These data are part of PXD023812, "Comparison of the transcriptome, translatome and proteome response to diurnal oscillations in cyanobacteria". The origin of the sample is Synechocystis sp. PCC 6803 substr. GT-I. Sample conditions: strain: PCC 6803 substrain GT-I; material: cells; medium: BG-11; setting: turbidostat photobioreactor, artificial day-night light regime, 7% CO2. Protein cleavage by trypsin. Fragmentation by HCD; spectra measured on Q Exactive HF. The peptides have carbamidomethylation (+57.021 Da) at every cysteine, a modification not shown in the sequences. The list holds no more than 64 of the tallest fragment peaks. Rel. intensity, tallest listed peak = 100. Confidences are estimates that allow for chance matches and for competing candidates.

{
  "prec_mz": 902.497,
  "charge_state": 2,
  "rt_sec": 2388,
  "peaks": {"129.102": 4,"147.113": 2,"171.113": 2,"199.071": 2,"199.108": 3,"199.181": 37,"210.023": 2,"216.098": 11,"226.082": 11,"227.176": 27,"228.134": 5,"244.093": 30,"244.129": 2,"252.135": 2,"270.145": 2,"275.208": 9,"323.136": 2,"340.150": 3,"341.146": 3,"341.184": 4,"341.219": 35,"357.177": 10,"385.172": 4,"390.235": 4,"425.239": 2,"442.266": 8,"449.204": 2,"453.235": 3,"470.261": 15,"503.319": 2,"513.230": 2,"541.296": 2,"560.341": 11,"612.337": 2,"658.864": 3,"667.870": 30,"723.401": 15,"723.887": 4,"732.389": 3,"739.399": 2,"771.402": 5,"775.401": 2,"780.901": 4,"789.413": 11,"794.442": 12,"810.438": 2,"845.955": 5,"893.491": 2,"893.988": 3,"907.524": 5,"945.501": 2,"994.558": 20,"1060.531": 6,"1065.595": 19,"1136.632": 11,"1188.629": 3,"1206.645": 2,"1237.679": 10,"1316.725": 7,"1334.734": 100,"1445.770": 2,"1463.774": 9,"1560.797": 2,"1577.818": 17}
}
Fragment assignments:
ion	m/z
y1-H2O	129.102
y1	147.113
GL internal	171.113
PT internal	199.108
a2	199.181
NE-CO internal	216.098
NE-H2O internal	226.082
b2	227.176
IN internal	228.134
NE internal	244.093
DK internal	244.129
PTA-H2O internal	252.135
PTA internal	270.145
y2	275.208
NEP-H2O internal	323.136
NEP internal	341.146
PTAA internal	341.184
b3	341.219
INE internal	357.177
y3	390.235
a4	442.266
YGLD internal	449.204
b4-NH3	453.235
b4	470.261
y4	503.319
PTAASL internal	541.296
y5	560.341
y13-H2O(2+)	658.864
y13(2+)	667.870
y6	723.401
y14(2+)	732.389
b7	739.399
y15-NH3(2+)	780.901
y15(2+)	789.413
y7	794.442
b8	810.438
y16(2+)	845.955
precursor-H2O(2+)	893.491
precursor-NH3(2+)	893.988
y8	907.524
y9	994.558
y10	1065.595
y11	1136.632
y12	1237.679
y13-H2O	1316.725
y13	1334.734
y14-H2O	1445.770
y14	1463.774
y15-NH3	1560.797
y15	1577.818
Best hit: IINEPTAASLAYGLDKK 0.99
Mods: none; Formula: C81H134N20O26; Share of listed intensity explained: 93%; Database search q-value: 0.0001; Protein match: Chaperone protein DnaK2 (dnaK2, P22358); Residues: 168-184